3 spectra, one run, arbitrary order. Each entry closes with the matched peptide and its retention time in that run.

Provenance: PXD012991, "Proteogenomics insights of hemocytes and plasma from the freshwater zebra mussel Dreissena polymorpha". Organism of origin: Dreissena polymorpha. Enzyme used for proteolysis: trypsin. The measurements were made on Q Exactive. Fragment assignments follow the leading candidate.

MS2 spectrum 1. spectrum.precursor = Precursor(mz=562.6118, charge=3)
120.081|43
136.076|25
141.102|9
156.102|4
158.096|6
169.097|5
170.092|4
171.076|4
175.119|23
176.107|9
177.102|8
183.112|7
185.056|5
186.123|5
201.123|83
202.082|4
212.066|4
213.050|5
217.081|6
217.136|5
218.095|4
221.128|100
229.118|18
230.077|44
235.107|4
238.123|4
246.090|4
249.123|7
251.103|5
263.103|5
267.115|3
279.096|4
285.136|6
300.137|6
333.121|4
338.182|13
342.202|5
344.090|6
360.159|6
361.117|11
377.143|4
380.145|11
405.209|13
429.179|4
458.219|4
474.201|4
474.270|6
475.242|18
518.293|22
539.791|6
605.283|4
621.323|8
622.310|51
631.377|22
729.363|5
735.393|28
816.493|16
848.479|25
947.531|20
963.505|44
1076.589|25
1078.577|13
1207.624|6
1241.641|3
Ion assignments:
175.119  y1 +R
405.209  y3 +TE
518.293  y4 +L
631.377  y5 +I
816.493  y6 +K[Carbamidomethyl]
947.531  y7 +M
474.270  y7++
1078.577  y8 +M
539.791  y8++
1241.641  y9 +Y
621.323  y9++
729.363  y11++ +TD
229.118  b2 +DL
201.123  a2
380.145  TDY internal
136.076  Y immonium
Proposed peptides:
#1 DLTDYMMK[Carbamidomethyl]ILTER (90%)
Retention time: 85.5 min

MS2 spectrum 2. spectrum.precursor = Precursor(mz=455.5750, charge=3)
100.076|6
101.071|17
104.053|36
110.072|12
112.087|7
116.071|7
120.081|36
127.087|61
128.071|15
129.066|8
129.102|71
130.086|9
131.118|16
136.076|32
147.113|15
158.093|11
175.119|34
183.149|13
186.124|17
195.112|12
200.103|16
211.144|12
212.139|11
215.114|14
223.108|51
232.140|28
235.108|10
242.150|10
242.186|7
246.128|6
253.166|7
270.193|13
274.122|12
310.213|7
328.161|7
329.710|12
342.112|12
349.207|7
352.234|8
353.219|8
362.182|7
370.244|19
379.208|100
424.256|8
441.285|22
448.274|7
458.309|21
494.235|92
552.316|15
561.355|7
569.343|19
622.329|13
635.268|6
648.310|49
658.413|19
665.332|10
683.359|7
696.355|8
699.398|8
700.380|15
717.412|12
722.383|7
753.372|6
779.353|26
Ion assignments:
175.119  y1 +R
232.140  y2 +G
379.208  y3 +F
494.235  y4 +D
665.332  y5 +K[Carbamyl]
242.186  b2 +KL
370.244  b3 +Q
441.285  b4 +A
569.343  b5 +Q
700.380  b6 +M
158.093  y1-NH3
215.114  y2-NH3
362.182  y3-NH3
648.310  y5-NH3
779.353  y6-NH3
352.234  b3-H2O
353.219  b3-NH3
424.256  b4-NH3
212.139  b4-H2O++
552.316  b5-NH3
683.359  b6-NH3
200.103  QA internal
242.150  LQ internal
328.161  QAQ internal
101.071  Q immonium
104.053  M immonium
112.087  R-NH3 immonium
120.081  F immonium
Proposed peptides:
#1 KLQAQMK[Carbamyl]DFGR (90%)
Retention time: 36.6 min

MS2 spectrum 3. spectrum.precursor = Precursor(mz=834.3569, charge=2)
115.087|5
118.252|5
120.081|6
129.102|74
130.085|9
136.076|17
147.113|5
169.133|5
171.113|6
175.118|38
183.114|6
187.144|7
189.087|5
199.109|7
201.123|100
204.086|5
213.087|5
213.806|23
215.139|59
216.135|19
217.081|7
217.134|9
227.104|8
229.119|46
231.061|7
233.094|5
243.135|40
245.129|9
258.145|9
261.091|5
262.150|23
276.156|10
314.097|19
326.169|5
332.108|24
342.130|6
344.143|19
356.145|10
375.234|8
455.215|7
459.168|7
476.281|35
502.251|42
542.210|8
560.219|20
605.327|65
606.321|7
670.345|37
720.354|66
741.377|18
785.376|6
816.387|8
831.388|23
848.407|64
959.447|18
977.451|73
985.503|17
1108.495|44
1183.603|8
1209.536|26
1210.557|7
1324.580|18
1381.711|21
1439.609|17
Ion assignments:
175.118  y1 +R
262.150  y2 +S
375.234  y3 +L
476.281  y4 +T
605.327  y5 +E
720.354  y6 +N[Deamidated]
848.407  y7 +Q
977.451  y8 +E
1108.495  y9 +M
1209.536  y10 +T
1324.580  y11 +D
1439.609  y12 +D
229.119  b2 +DL
344.143  b3 +D
459.168  b4 +D
560.219  b5 +T
245.129  y2-NH3
831.388  y7-NH3
959.447  y8-H2O
542.210  b5-H2O
201.123  a2
187.144  TL-CO internal
189.087  DT-CO internal
215.139  TL internal
217.081  DT internal
231.061  DD internal
233.094  TM internal
261.091  ME internal
314.097  DDT-H2O internal
332.108  DDT internal
Proposed peptides:
#1 DLDDTMEQN[Deamidated]ETLSR (99%)
Retention time: 51.3 min